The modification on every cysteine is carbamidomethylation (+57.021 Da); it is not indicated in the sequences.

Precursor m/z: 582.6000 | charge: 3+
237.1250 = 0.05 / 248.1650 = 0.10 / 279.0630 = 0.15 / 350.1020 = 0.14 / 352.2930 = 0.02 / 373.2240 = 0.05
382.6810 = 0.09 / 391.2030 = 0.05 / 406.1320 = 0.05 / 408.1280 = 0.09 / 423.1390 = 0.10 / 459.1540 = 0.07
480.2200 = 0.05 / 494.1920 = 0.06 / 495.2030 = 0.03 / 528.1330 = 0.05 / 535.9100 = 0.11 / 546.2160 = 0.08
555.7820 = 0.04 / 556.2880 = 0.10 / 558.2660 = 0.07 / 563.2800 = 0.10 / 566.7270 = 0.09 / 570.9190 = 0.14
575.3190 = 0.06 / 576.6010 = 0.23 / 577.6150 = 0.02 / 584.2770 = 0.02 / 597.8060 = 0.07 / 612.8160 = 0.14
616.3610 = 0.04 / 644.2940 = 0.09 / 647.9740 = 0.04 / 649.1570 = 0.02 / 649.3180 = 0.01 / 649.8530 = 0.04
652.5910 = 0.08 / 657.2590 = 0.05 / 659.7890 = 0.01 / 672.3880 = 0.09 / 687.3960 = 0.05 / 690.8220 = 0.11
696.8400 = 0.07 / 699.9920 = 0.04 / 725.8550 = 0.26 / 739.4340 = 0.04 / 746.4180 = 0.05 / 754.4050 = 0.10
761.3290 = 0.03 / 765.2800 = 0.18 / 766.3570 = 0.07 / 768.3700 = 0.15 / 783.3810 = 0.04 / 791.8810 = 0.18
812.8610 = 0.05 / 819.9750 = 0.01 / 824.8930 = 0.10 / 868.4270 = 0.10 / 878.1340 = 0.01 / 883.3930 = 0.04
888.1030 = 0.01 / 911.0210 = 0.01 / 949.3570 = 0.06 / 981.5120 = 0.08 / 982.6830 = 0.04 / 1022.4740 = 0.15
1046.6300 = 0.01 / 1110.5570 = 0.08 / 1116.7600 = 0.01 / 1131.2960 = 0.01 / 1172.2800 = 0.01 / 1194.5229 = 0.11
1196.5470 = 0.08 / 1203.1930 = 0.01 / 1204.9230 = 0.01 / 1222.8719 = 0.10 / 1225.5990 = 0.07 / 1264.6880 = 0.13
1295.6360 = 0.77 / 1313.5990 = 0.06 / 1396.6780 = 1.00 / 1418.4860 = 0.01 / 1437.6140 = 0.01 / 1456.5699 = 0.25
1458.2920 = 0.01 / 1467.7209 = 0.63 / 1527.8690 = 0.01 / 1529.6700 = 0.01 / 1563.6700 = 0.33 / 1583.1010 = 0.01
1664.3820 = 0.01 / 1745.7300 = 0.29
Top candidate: M(+31.99)DATANEIDHAGVDVR
Match confidence: low
Could also be: -
Fragment annotation: b(2) = 279.0630 | b(3) = 350.1020 | y(10)²⁺ = 555.7820 | y(14)-NH3²⁺ = 725.8550 | b(7) = 765.2800 | y(15)²⁺ = 791.8810 | y(8) = 868.4270 | y(9) = 981.5120 | y(10) = 1110.5570 | y(12) = 1295.6360 | y(13) = 1396.6780 | y(14) = 1467.7209

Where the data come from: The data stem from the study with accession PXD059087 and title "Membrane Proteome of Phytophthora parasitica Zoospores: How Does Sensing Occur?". The sample comes from Phytophthora nicotianae. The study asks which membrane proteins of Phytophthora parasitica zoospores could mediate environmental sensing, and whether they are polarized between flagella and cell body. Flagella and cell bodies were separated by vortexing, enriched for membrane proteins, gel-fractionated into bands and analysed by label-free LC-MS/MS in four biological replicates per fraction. Experimental condition: material: zoospore flagella membrane fraction; time: zoospore stage; medium: V8 liquid medium, then 2% water agar for 7 days, zoospores released in water; extract: membrane-enriched (Mem-PER), SDS-PAGE gel band in-gel tryptic digest. The protein sample was treated with trypsin for digestion. Instrument = timsTOF Pro.